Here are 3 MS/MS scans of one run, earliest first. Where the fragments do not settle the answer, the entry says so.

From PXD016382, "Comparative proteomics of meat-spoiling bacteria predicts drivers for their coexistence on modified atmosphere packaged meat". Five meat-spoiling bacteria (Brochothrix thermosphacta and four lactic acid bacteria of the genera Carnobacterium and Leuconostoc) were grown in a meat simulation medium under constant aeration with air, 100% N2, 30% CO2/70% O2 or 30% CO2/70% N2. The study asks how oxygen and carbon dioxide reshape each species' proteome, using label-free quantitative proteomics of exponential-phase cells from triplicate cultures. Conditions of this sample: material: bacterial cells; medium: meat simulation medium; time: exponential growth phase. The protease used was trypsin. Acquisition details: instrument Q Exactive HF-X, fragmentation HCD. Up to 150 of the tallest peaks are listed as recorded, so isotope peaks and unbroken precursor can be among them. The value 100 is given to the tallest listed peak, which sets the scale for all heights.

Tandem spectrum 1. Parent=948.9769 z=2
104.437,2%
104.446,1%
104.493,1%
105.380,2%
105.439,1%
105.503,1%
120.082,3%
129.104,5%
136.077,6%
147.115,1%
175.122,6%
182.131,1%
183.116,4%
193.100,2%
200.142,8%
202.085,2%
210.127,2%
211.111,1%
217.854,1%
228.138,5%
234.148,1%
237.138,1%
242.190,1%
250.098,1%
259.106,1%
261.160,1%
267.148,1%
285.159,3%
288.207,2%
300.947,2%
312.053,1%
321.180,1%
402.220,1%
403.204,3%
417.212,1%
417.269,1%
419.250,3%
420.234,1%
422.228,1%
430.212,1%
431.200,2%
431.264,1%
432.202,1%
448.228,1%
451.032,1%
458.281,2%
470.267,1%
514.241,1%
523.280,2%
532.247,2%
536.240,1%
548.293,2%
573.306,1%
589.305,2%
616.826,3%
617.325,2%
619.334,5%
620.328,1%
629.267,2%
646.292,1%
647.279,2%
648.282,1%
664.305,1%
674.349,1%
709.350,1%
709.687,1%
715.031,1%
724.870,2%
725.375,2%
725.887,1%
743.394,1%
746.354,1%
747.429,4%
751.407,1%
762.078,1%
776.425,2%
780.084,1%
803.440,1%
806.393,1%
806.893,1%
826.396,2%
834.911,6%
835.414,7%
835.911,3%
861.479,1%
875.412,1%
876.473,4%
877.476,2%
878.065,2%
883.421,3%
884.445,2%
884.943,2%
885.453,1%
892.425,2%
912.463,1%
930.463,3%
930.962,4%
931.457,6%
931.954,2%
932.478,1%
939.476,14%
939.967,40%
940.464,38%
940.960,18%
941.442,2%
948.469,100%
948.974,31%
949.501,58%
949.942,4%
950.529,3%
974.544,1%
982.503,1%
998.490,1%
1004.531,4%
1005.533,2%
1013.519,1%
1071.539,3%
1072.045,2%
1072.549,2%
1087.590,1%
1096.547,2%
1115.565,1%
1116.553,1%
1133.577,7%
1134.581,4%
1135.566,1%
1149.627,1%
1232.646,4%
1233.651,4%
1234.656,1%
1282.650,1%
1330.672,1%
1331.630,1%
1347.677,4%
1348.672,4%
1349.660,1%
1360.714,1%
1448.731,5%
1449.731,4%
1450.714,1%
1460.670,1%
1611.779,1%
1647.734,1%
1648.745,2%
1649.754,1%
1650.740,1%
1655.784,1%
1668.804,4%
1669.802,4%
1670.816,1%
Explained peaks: y1 +R at 175.12, y2 +I at 288.21, y3 +M at 419.25, y4 +E at 548.29, y5 +A at 619.33, y6 +K at 747.43, y7 +E at 876.47, y8 +Q at 1004.53, y9 +E at 1133.58, y10 +V at 1232.65, y10^2+ at 616.83, y11 +D at 1347.68, y11^2+ at 674.35, y12 +T at 1448.73, y12^2+ at 724.87, y13 +Y at 1611.78, y13^2+ at 806.39, y14 +G at 1668.80, y14^2+ at 834.91, y15^2+ +V at 884.45, b2 +QV at 228.14, b3 +G at 285.16, b4 +Y at 448.23, b6 +TD at 664.31, b8 +VE at 892.43, y3-17 at 402.22, y9-18 at 1115.57, y9-17 at 1116.55, y14-17^2+ at 826.40, b2-18 at 210.13, b2-17 at 211.11, b3-18 at 267.15, b4-18 at 430.21, b4-17 at 431.20, b5-17 at 532.25, b6-18 at 646.29, b6-17 at 647.28, b7-17 at 746.35, b12-17 at 1331.63, b13-17 at 1460.67, a2 at 200.14, p-18^2+ at 939.48, p-17^2+ at 939.97, p^2+ at 948.47, imm(Y) at 136.08, b4-17 isotope at 432.20, y10^2+ isotope at 617.33, b6-17 isotope at 648.28, y12^2+ isotope at 725.38, y13^2+ isotope at 806.89, y14^2+ isotope at 835.41, y14^2+ 2nd isotope at 835.91, y7 isotope at 877.48, y15^2+ isotope at 884.94, p-17^2+ isotope at 940.46, p-17^2+ 2nd isotope at 940.96, p^2+ isotope at 948.97, y8 isotope at 1005.53, y9 isotope at 1134.58, y10 isotope at 1233.65, y10 2nd isotope at 1234.66, y11 isotope at 1348.67, y12 isotope at 1449.73, y14 isotope at 1669.80, y14 2nd isotope at 1670.82
ID: QVGYTDVEQEKAEMIR picked at isotope +1 (0.99)
Mods: none
Theoretical neutral mass: 1894.9095 Da

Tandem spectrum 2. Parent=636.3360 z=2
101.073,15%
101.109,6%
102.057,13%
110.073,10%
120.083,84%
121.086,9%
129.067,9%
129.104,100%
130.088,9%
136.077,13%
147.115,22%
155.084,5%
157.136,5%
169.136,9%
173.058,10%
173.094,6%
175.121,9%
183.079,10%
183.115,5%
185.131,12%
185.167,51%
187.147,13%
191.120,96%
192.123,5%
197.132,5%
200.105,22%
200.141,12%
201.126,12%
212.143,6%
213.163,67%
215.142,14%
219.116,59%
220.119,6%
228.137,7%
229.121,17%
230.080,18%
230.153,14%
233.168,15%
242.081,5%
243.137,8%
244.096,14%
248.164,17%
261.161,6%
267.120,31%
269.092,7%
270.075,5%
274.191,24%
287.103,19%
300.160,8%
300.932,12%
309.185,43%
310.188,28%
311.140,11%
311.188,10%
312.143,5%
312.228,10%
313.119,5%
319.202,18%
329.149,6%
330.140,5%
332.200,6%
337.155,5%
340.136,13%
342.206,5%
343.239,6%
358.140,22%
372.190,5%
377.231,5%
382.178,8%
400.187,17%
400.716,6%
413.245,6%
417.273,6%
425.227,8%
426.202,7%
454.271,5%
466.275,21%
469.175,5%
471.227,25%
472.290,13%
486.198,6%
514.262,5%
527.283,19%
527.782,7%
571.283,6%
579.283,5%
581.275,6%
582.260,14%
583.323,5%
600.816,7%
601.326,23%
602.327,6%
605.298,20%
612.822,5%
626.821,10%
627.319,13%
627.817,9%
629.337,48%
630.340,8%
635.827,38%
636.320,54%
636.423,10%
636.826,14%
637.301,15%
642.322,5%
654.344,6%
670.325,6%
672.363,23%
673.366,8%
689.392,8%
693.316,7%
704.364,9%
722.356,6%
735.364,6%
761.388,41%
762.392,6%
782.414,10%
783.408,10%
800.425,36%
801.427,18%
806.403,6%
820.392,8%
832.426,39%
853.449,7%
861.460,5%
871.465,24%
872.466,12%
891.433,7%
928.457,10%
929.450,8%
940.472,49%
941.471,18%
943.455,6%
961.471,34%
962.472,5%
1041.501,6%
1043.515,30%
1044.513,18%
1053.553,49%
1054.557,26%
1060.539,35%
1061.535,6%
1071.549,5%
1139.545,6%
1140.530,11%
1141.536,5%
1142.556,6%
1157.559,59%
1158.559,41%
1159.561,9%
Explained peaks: none
ID: unknown

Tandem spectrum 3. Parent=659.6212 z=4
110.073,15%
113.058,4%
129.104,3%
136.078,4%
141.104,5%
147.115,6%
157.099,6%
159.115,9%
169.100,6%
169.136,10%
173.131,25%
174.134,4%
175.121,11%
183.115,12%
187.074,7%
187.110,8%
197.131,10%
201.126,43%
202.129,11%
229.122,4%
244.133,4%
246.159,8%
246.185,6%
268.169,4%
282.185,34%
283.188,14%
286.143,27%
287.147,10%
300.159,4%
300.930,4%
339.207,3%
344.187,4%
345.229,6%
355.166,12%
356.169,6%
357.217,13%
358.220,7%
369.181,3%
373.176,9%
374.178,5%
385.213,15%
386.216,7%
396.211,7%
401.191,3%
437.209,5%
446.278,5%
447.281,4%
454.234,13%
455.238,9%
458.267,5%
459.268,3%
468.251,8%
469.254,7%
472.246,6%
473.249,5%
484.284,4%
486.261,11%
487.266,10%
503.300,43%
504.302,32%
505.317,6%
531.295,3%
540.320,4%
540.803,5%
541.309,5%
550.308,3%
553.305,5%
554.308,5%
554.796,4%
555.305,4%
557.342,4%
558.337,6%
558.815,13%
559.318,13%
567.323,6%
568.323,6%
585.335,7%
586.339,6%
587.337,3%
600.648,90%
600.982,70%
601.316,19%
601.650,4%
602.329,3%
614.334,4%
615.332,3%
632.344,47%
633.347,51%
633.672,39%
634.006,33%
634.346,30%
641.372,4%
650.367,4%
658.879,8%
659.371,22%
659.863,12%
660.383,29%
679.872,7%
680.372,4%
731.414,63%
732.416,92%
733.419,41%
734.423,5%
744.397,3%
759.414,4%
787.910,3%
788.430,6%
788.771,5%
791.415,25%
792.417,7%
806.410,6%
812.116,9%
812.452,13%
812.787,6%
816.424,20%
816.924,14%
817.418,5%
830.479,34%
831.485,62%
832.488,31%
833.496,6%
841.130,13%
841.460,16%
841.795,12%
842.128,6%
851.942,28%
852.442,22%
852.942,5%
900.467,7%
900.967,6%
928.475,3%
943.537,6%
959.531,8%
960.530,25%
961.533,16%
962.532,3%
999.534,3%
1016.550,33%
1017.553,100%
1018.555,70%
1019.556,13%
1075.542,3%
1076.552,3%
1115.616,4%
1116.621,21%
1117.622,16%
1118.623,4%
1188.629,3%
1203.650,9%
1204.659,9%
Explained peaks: y1 +K at 147.12, y2 +V at 246.19, y7 at 759.41, y9 +LA at 943.54, y10^2+ +H at 540.80, y18^2+ at 959.53, y22^3+ at 788.43, y23^3+ +A at 812.12, y24^3+ +S at 841.13, b2 +IS at 201.13, b17^3+ at 602.33, y1-18 at 129.10, y3-17 at 344.19, y4-18^2+ at 229.12, b2-18 at 183.12, b12-18^2+ at 633.35, a2 at 173.13, p^4+ at 659.37, imm(H) at 110.07, a2 isotope at 174.13, b2 isotope at 202.13, y10^2+ isotope at 541.31, y22^3+ isotope at 788.77, y23^3+ isotope at 812.45, y23^3+ 2nd isotope at 812.79, y24^3+ isotope at 841.46, y24^3+ 2nd isotope at 841.80, y24^3+ 3rd isotope at 842.13
ID: ISASTQESRPILTGIHLALNGNDVK picked at isotope +1 (0.25)